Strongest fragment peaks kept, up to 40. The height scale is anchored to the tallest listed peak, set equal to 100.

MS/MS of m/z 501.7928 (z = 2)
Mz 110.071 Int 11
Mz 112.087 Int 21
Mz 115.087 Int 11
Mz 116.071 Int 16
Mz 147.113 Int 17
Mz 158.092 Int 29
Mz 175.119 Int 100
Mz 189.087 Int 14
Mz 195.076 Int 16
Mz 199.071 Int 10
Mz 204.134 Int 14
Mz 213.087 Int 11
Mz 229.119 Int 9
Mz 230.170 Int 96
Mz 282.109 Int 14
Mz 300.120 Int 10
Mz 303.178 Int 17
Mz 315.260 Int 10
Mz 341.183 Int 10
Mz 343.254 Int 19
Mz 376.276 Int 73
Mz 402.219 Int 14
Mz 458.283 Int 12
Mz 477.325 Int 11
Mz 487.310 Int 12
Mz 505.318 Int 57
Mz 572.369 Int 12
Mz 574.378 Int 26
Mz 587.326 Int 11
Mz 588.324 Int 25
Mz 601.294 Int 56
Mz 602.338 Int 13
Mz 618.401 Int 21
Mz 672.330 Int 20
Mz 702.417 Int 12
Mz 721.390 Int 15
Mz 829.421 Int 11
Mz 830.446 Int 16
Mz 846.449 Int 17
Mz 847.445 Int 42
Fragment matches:
m/z 175.119: y1
m/z 343.254: b1
m/z 458.283: b2
m/z 158.092: y1-NH3
m/z 315.260: a1
m/z 112.087: R-NH3 immonium
m/z 230.170: tag ion
Sequence: (tmt)-LDSSVPR
Match confidence: 0.30
Other possibilities: (tmt)-LDADLAR - 0.30
Observed mass: 1001.571 Da

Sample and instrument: The origin of the sample is Homo sapiens. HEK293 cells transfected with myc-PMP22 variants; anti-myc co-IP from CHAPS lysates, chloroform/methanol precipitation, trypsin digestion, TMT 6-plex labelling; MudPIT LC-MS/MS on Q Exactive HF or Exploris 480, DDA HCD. Conditions of this sample: strain: HEK293; material: cell lysate; treatment: anti-myc co-immunoprecipitation (PMP22 bait); extract: anti-myc immunoprecipitate; method: TMT 6-plex, MudPIT LC-MS/MS. The digesting enzyme was trypsin. For these spectra the fragmentation method was HCD.